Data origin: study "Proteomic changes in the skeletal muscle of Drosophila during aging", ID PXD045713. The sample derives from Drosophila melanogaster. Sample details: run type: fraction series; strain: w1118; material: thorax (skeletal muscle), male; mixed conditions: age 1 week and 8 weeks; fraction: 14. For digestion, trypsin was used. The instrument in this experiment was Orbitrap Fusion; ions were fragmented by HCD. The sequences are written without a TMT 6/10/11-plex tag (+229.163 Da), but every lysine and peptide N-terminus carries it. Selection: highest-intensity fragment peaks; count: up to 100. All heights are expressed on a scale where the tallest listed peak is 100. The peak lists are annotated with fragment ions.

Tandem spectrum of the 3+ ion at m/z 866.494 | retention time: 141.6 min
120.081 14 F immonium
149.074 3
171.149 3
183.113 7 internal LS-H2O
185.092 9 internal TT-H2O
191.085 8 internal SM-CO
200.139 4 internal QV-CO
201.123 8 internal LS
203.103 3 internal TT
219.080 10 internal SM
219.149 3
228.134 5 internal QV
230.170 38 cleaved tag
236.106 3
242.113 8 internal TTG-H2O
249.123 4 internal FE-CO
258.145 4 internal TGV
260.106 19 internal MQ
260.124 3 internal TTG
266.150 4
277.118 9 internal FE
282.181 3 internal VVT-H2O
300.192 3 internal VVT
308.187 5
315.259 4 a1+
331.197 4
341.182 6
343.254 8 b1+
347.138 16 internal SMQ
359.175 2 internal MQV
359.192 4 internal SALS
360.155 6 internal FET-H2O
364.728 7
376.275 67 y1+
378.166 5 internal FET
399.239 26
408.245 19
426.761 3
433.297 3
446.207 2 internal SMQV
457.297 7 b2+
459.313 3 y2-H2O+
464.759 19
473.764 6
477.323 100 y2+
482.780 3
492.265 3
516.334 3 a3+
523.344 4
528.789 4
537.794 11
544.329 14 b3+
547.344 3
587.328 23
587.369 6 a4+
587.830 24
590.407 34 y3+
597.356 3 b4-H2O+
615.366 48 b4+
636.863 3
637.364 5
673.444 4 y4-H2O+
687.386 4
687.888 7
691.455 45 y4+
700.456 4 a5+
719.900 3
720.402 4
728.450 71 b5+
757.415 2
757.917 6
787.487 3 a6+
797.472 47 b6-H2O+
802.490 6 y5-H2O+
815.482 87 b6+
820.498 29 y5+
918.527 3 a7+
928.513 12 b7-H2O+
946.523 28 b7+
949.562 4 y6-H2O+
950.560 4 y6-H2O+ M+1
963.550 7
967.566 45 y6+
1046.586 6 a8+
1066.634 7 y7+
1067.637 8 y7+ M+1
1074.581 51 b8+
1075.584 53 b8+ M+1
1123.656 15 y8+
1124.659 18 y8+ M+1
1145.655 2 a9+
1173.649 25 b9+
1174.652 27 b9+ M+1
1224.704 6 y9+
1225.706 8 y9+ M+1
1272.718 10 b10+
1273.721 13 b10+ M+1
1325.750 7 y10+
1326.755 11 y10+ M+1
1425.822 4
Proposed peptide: INSALSMQVVTTGVFETLTK
Chance of being right: 0.99
Not ruled out: none in contention
Chemical formula: C110[13C]8H199N25[15N]2O35S
Calculated monoisotopic mass: 2596.4552 Da
Cleavages seen: 19 of 19
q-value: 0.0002
Source protein: Neprilysin-like 21 (Nepl21, Q9Y136)
Residues whose order the peaks leave open: none